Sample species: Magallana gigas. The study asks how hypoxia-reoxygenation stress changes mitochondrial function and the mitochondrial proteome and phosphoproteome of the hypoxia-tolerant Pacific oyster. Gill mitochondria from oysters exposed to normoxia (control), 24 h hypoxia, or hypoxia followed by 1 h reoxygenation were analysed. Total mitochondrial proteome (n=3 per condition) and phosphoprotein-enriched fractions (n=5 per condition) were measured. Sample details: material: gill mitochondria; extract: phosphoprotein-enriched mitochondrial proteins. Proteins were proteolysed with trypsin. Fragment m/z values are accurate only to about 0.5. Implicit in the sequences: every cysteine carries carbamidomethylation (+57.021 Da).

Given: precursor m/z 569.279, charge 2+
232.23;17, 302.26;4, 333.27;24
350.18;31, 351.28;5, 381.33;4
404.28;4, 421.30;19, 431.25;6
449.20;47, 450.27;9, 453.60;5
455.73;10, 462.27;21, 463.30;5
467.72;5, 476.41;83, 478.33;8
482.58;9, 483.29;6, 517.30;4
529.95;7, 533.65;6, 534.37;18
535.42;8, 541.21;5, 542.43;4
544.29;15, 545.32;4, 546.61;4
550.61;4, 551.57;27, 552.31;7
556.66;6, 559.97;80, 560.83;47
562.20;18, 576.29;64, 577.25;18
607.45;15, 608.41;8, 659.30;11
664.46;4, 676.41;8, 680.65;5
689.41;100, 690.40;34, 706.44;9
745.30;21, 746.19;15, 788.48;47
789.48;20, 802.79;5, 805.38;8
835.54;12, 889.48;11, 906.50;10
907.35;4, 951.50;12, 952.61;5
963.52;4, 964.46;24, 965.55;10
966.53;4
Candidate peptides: {"GEYVLNETGR": "almost certain, 99%"}
Mods: none
Molecular formula: C48H76N14O18
Calculated mass: 1136.5462 Da
Explained intensity: 71%
Bonds covered: 8 of 9
What each peak is:
| m/z | ion |
|---|---|
| 232.23 | y2 |
| 333.27 | y3 |
| 350.18 | b3 |
| 351.28 | b3 M+1 |
| 421.30 | a4 |
| 431.25 | b4-H2O |
| 449.20 | b4 |
| 450.27 | b4 M+1 |
| 462.27 | y4 |
| 463.30 | y4 M+1 |
| 476.41 | y8^2+ |
| 534.37 | a5 |
| 544.29 | b5-H2O |
| 545.32 | b5-H2O M+1 |
| 559.97 | precursor-H2O^2+ |
| 562.20 | b5 |
| 576.29 | y5 |
| 577.25 | y5 M+1 |
| 659.30 | b6-NH3 |
| 676.41 | b6 |
| 689.41 | y6 |
| 690.40 | y6 M+1 |
| 788.48 | y7 |
| 789.48 | y7 M+1 |
| 805.38 | b7 |
| 889.48 | b8-NH3 |
| 906.50 | b8 |
| 907.35 | b8 M+1 |
| 951.50 | y8 |
| 952.61 | y8 M+1 |
| 963.52 | b9 |